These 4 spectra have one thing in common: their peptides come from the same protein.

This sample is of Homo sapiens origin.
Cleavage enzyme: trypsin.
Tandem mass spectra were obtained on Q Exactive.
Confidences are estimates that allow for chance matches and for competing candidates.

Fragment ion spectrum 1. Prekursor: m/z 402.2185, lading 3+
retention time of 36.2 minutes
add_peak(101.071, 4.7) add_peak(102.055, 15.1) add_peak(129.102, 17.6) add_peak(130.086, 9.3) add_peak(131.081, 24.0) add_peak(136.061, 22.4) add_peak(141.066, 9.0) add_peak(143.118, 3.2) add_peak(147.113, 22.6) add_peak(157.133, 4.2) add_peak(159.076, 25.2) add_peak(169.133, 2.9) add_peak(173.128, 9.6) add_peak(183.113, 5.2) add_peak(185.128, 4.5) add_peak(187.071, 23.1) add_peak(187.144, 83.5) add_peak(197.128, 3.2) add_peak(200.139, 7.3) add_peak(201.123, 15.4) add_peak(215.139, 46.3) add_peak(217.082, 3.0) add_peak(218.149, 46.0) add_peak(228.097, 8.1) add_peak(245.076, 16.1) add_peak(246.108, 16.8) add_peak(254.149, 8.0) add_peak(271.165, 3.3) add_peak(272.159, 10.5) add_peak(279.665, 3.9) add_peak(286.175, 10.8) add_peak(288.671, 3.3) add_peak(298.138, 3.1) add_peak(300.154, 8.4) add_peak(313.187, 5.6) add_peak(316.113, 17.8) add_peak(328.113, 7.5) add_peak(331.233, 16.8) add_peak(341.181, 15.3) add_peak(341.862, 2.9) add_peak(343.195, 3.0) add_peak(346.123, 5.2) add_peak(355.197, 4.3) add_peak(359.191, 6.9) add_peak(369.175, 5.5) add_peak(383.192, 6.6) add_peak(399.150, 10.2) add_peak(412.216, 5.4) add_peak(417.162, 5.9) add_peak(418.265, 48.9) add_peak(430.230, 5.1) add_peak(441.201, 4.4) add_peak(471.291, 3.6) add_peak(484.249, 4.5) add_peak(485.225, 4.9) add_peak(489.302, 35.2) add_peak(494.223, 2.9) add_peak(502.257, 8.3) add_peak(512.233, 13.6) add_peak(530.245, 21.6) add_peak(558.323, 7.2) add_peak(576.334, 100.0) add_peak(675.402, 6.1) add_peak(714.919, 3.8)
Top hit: TLADEVSASLAK, near certain, 99%
Assigned peaks:
immonium E: 102.055
y(1)-H2O: 129.102
y(1)-NH3: 130.086
int(SA-CO): 131.081
int(SA-H2O): 141.066
y(1): 147.113
int(LA-CO): 157.133
int(SA): 159.076
int(LA): 185.128
int(AD): 187.071
a(2): 187.144
b(2)-H2O: 197.128
y(2)-H2O: 200.139
y(2)-NH3: 201.123
b(2): 215.139
int(DE-CO): 217.082
y(2): 218.149
int(SAS-H2O): 228.097
int(DE): 245.076
int(SAS): 246.108
int(ASL-H2O): 254.149
int(ASL): 272.159
y(6)-H2O^2: 279.665
b(3): 286.175
y(6)^2: 288.671
int(LAD): 300.154
int(ADE): 316.113
y(3): 331.233
int(ASLA): 343.195
int(SASL): 359.191
b(4)-H2O: 383.192
y(4): 418.265
y(5)-H2O: 471.291
y(5): 489.302
b(5)-H2O: 512.233
b(5): 530.245
y(6)-H2O: 558.323
y(6): 576.334
y(7): 675.402

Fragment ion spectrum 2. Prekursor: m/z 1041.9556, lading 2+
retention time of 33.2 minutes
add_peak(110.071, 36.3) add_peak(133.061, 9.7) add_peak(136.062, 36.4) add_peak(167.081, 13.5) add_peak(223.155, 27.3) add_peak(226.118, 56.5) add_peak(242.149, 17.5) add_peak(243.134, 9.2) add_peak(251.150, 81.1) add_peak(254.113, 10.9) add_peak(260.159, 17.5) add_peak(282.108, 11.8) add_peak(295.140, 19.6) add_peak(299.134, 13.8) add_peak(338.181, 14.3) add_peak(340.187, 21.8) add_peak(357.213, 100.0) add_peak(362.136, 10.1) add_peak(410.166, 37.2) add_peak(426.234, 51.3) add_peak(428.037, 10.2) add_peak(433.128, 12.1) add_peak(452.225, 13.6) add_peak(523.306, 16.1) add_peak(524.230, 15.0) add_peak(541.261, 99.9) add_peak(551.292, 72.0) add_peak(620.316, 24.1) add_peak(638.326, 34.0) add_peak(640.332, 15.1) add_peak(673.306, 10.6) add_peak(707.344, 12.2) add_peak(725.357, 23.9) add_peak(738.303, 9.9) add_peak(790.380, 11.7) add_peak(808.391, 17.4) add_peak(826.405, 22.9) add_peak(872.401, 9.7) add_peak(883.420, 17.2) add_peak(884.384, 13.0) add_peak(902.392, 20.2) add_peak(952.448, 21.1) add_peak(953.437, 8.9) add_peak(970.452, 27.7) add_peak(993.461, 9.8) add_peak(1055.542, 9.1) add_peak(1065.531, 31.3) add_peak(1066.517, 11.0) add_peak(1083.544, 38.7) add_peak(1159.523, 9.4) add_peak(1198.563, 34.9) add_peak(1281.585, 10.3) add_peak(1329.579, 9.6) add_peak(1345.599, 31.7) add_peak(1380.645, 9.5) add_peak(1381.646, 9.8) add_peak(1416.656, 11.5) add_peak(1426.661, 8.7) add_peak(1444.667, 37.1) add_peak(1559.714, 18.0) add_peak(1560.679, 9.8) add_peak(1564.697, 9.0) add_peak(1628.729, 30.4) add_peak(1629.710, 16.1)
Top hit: HLSNVSSTGSIDM(ox)VDS(ph)PQL, near certain, 99%
Assigned peaks:
immonium H: 110.071
a(2): 223.155
int(PQ): 226.118
y(2)-H2O: 242.149
y(2)-NH3: 243.134
b(2): 251.150
y(2): 260.159
b(3): 338.181
y(3)-NH3: 340.187
y(3): 357.213
int(DM(ox)V): 362.136
y(4)-H3PO4: 426.234
b(4): 452.225
y(5)-H3PO4: 541.261
b(5): 551.292
b(6)-H2O: 620.316
b(6): 638.326
y(6)-H3PO4: 640.332
b(13)^2: 673.306
b(7)-H2O: 707.344
b(7): 725.357
y(6): 738.303
b(8)-H2O: 808.391
b(8): 826.405
b(9): 883.420
y(8)-H3PO4: 902.392
b(10)-H2O: 952.448
b(10)-NH3: 953.437
b(10): 970.452
a(11): 1055.542
b(11)-H2O: 1065.531
b(11)-NH3: 1066.517
b(11): 1083.544
y(11)-H3PO4: 1159.523
b(12): 1198.563
b(13): 1345.599
b(14)-H2O: 1426.661
b(14): 1444.667
b(15): 1559.714
b(16)-H3PO4: 1628.729

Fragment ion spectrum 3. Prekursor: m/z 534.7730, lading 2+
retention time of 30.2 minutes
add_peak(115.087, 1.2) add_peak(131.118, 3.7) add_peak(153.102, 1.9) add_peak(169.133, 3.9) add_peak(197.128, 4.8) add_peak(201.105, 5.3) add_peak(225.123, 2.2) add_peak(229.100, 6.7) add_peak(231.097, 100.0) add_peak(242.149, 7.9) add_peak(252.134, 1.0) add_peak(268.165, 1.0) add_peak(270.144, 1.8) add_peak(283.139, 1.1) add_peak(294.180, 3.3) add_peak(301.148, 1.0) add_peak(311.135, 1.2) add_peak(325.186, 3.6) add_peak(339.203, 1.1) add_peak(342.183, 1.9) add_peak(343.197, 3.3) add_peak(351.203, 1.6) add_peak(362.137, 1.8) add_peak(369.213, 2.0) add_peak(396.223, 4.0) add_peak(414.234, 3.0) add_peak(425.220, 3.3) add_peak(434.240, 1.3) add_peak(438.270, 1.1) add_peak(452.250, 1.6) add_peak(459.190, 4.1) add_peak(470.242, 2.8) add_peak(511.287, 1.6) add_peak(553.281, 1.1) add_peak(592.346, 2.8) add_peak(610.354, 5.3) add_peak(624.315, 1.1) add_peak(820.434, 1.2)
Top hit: LQTAPVPMPD, near certain, 99%
Assigned peaks:
int(PV-CO): 169.133
int(PV): 197.128
int(PM-CO): 201.105
b(2)-NH3: 225.123
int(PM): 229.100
y(2): 231.097
b(2): 242.149
int(TAP-H2O): 252.134
int(APV): 268.165
int(TAP): 270.144
int(QTA-H2O): 283.139
int(PVP): 294.180
int(QTA): 301.148
b(3)-H2O: 325.186
b(3): 343.197
y(3): 362.137
int(TAPV): 369.213
b(4)-H2O: 396.223
b(4): 414.234
int(PVPM): 425.220
y(4): 459.190
b(5): 511.287
b(6)-H2O: 592.346
b(6): 610.354
b(8)-H2O: 820.434

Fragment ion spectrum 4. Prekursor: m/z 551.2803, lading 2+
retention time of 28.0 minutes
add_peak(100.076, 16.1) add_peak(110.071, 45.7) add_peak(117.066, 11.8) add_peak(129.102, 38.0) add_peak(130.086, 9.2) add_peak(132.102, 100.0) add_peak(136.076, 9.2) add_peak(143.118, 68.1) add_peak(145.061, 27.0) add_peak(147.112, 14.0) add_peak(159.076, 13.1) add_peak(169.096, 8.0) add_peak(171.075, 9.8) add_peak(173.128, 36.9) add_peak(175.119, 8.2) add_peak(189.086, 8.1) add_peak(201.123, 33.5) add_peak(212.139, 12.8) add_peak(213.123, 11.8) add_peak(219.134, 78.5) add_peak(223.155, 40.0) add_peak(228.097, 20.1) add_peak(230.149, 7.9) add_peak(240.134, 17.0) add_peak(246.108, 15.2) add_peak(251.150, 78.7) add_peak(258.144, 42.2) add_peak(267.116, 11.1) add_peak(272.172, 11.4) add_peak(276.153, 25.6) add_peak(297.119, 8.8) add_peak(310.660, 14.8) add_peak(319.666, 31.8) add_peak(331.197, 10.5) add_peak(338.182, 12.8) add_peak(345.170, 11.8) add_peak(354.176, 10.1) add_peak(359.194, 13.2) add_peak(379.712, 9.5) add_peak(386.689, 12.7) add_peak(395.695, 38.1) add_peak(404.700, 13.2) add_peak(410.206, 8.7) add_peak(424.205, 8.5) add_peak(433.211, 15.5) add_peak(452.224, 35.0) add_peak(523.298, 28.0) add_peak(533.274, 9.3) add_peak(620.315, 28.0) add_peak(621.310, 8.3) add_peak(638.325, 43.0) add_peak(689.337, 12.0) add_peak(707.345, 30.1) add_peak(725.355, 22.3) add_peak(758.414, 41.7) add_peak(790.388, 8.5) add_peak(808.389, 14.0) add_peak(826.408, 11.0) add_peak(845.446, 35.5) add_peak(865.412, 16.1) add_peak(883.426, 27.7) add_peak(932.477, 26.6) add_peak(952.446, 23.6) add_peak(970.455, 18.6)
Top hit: HLSNVSSTGSI, near certain, 99%
Assigned peaks:
immonium H: 110.071
int(GS-CO): 117.066
y(1): 132.102
int(GS): 145.061
int(TG): 159.076
int(ST-H2O): 171.075
int(ST): 189.086
y(2)-H2O: 201.123
y(2): 219.134
a(2): 223.155
int(STG-H2O): 228.097
int(STG): 246.108
b(2): 251.150
y(3)-H2O: 258.144
y(3): 276.153
b(6)-H2O^2: 310.660
b(6)^2: 319.666
b(3): 338.182
b(7)-H2O^2: 354.176
y(4)-H2O: 359.194
b(8)-H2O^2: 404.700
b(9)-H2O^2: 433.211
b(4): 452.224
b(6)-H2O: 620.315
b(6): 638.325
b(7)-H2O: 707.345
b(7): 725.355
b(8)-H2O: 808.389
b(8): 826.408
b(9)-H2O: 865.412
b(9): 883.426
b(10)-H2O: 952.446
b(10): 970.455

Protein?
Microtubule-associated protein tau (MAPT, P10636).

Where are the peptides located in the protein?
LQTAPVPMPD (560-569), HLSNVSSTGSI (724-734), HLSNVSSTGSIDMVDSPQL (724-742), TLADEVSASLAK (744-755).

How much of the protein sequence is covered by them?
41 of 758 residues (5%).